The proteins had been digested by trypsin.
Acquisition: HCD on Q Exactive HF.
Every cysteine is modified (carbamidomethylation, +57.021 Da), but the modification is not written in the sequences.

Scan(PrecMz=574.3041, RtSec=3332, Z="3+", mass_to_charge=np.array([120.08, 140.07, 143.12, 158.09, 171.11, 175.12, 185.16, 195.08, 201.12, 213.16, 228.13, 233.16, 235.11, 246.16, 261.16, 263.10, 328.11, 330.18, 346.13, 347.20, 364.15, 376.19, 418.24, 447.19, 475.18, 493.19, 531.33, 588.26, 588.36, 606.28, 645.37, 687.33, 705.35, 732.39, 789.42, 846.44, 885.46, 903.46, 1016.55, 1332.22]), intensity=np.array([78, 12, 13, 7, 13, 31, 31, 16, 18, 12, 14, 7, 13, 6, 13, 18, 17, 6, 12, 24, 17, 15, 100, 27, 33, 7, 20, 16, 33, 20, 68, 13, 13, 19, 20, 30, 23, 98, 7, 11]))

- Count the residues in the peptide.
  Residues: 18.

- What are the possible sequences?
  ETDFLVIGGGSGGIATAR (99%)

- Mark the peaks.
  175.12 y1, 246.16 y2, 347.20 y3, 418.24 y4, 531.33 y5, 645.37 y7, 732.39 y8, 789.42 y9, 846.44 y10, 903.46 y11, 1016.55 y12, 346.13 b3, 493.19 b4, 606.28 b5, 705.35 b6, 158.09 y1-NH3, 330.18 y3-NH3, 885.46 y11-H2O, 328.11 b3-H2O, 475.18 b4-H2O, 588.26 b5-H2O, 687.33 b6-H2O, 143.12 internal-IG-CO, 171.11 internal-IG, 185.16 internal-LV-CO, 213.16 internal-LV, 228.13 internal-IGG, 233.16 internal-FL-CO, 235.11 internal-DF-CO, 261.16 internal-FL, 263.10 internal-DF, 364.15 internal-TDF, 376.19 internal-DFL, 120.08 imm F

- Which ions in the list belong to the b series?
  b3, b4, b5 and b6.

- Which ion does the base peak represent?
  At m/z 418.24: y4, corresponding to the last 4 residues (ATAR), charge 1+.